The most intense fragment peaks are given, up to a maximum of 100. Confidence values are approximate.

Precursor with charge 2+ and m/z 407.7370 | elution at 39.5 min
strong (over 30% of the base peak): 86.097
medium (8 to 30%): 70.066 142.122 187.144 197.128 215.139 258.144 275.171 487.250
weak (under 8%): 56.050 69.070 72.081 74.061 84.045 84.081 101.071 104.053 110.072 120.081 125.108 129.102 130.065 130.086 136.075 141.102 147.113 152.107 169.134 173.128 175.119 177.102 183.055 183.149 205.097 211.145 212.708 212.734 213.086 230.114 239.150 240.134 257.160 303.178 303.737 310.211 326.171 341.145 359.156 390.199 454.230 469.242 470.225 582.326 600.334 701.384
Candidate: ITLPDQK (confident, 99%)
Formula: C36H63N9O12 | Error: -0.2 ppm | Intensity explained: 79% | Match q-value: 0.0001 | Protein: DUF1542 domain-containing protein (FTRO_0010680, A0A3F3GW66)
Ion assignments:
m/z 86.097: imm. L/I
m/z 487.250: y4
m/z 187.144: a2
m/z 275.171: y2
m/z 197.128: b2-H2O
m/z 258.144: y2-NH3
m/z 70.066: imm. P
m/z 215.139: b2
m/z 600.334: y5
m/z 257.160: y2-H2O
m/z 341.145: internal PDQ
m/z 129.102: y1-H2O
m/z 84.081: imm. K-NH3
m/z 213.086: internal PD
m/z 390.199: y3
m/z 701.384: y6
m/z 74.061: imm. T
m/z 147.113: y1
m/z 310.211: b3-H2O
m/z 101.071: imm. Q
m/z 84.045: imm. Q-NH3
m/z 469.242: y4-H2O
m/z 326.171: internal LPD
m/z 130.086: y1-NH3
m/z 470.225: y4-NH3
m/z 183.149: internal LP-CO
m/z 454.230: internal LPDQ
m/z 211.145: internal LP
m/z 582.326: y5-H2O

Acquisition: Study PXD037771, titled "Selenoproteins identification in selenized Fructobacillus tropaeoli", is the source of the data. The sample originates from Fructobacillus tropaeoli. Sample details: strain: CRL 2034; material: cell-free extract; medium: MRSf; time: 24 h growth; extract: size-exclusion chromatography selenium peak fraction, trypsin digest. Digestion: trypsin. Instrument: Q Exactive HF; fragmentation: HCD.